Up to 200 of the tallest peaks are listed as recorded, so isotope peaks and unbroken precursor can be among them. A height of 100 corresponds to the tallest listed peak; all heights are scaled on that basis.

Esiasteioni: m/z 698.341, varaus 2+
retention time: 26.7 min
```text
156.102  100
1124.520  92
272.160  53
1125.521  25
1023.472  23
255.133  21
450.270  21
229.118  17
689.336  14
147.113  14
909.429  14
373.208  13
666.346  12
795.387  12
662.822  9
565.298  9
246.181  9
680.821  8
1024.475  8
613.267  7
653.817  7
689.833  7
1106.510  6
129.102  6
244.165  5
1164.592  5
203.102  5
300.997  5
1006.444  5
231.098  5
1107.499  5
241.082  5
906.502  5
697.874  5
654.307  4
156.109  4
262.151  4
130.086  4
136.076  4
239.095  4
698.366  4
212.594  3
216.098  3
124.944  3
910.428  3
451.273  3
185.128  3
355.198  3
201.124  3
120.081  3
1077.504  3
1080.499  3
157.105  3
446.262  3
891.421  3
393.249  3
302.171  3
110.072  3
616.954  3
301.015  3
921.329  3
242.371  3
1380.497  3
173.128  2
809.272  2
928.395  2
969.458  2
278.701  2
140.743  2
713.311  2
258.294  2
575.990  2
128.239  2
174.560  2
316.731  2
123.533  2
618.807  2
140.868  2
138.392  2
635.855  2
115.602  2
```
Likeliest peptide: AK(+72.02)TNNETDGFVK
Match confidence: 0.90
Formula: C59H94N16O23
Monoisotopic mass: 1394.6678 Da
Intensity explained: 63%
Bond coverage: 11 of 11
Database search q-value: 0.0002
Order not fixed by the main ion series: none
What each peak is:
m/z 147.113: y1
m/z 246.181: y2
m/z 393.249: y3
m/z 450.270: y4
m/z 565.298: y5
m/z 666.346: y6
m/z 795.387: y7
m/z 909.429: y8
m/z 1023.472: y9
m/z 1124.520: y10
m/z 662.822: y11^2+
m/z 272.160: b2
m/z 373.208: b3
m/z 129.102: y1-H2O
m/z 130.086: y1-NH3
m/z 891.421: y8-H2O
m/z 1006.444: y9-NH3
m/z 1106.510: y10-H2O
m/z 1107.499: y10-NH3
m/z 653.817: y11-H2O^2+
m/z 654.307: y11-NH3^2+
m/z 255.133: b2-NH3
m/z 355.198: b3-H2O
m/z 713.311: b6-NH3
m/z 928.395: b8-H2O
m/z 244.165: a2
m/z 689.336: prec-H2O^2+
m/z 203.102: int(ET-CO)
m/z 216.098: int(TN)
m/z 231.098: int(ET)
m/z 302.171: int(K(+72.02)T)
m/z 120.081: immonium F
m/z 451.273: y4 isotope
m/z 689.833: prec-H2O^2+ isotope
m/z 910.428: y8 isotope
m/z 1024.475: y9 isotope
m/z 1125.521: y10 isotope

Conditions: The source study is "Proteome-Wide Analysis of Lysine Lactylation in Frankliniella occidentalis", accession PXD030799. Taxon: Frankliniella sp. BIOUG14947-G11. Conditions of this sample: material: whole insect; extract: anti-lactyllysine immunoaffinity enrichment. Protein digestion was performed with trypsin. Acquisition details: instrument Q Exactive HF, fragmentation HCD.